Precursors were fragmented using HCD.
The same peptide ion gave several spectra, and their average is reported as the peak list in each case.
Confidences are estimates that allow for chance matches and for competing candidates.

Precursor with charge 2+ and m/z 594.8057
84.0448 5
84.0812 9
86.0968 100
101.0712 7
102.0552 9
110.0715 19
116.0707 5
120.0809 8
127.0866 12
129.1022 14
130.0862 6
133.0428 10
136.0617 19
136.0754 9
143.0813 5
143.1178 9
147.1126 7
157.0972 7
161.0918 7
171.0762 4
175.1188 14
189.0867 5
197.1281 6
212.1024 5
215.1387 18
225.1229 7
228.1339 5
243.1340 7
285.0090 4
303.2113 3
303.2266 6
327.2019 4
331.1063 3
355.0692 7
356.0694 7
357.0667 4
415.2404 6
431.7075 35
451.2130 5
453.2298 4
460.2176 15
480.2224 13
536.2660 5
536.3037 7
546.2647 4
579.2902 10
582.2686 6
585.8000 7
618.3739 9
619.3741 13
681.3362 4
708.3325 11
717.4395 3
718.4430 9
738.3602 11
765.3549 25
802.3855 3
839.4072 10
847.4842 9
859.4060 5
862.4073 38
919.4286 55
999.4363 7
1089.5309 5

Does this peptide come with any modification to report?
Yes, report acetylation on C9.

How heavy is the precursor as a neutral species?
Take the m/z, subtract 1.00728, multiply what remains by 2, and you get 1187.597 Da.

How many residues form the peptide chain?
It contains 12 residues.

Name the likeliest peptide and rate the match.
VGIGPGSVC[Acetyl]TTR (99%)

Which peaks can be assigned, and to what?
86.0968 imm. L/I, 919.4286 y9, 862.4073 y8, 431.7075 y8²⁺, 765.3549 y7, 460.2176 y9²⁺, 129.1022 a2, 175.1188 y1, 708.3325 y6, 157.0972 b2, 585.8000 precursor-H2O²⁺, 1089.5309 y11, 228.1339 int. GIG, 451.2130 y9-H2O²⁺, 536.2660 y11-H2O²⁺, 212.1024 int. GPG, 327.2019 b4

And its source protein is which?
GMP reductase (guaC, P60560), residues 178 to 189.